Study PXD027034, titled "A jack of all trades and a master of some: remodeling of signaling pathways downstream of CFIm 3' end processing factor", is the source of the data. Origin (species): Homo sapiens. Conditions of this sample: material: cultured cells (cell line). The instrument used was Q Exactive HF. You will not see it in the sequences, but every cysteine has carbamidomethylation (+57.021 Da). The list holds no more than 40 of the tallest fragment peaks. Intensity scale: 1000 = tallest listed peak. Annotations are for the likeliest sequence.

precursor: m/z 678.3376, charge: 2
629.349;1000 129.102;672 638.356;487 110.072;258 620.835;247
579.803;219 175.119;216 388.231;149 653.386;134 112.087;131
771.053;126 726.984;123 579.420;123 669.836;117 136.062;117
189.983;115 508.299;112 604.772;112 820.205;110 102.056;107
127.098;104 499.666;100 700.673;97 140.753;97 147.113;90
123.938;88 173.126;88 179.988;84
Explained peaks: no assignments
Interpretation: unassigned